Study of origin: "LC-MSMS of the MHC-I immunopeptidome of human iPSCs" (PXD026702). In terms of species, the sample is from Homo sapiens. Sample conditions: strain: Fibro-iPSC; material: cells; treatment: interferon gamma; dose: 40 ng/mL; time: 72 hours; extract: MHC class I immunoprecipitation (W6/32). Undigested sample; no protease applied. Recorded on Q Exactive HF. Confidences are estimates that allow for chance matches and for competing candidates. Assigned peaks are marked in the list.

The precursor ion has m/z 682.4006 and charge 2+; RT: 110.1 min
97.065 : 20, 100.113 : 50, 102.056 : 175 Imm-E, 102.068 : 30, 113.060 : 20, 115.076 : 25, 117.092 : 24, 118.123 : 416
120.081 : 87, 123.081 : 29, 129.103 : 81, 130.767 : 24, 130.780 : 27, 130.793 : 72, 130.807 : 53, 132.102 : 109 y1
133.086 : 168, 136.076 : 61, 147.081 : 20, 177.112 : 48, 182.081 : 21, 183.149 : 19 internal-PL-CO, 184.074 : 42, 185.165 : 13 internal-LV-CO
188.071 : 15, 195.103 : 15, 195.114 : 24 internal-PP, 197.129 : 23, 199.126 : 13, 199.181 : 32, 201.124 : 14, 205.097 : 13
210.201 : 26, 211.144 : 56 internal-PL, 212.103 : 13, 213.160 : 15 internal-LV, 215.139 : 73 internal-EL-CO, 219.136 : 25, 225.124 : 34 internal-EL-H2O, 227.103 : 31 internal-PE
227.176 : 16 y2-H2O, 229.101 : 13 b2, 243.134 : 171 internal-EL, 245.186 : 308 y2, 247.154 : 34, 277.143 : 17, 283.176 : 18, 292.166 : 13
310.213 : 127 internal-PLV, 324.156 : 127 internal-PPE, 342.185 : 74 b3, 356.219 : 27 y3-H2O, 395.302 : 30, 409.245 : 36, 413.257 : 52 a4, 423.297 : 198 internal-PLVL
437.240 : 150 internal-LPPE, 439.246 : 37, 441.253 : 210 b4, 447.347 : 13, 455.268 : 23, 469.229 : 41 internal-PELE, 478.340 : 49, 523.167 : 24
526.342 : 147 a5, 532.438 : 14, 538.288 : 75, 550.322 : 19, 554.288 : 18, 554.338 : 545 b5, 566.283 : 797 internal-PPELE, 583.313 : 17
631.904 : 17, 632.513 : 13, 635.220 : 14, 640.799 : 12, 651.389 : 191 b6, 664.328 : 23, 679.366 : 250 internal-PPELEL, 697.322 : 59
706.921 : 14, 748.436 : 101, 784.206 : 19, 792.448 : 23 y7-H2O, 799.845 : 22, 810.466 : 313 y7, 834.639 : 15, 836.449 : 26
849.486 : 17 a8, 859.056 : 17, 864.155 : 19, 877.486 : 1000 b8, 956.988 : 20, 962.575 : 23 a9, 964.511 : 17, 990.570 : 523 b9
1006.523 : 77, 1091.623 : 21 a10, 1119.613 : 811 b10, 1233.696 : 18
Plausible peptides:
1. MPLVLPPELELL [99%]
Error: +2.5 ppm
Bond coverage: 9 of 11
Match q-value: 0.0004
Source protein: Meiotic recombination protein REC8 homolog (REC8, O95072)
Taxon: Homo sapiens
Precursor neutral mass: 1362.787 Da
Residues the ladder does not order: M1-P2, P7-E8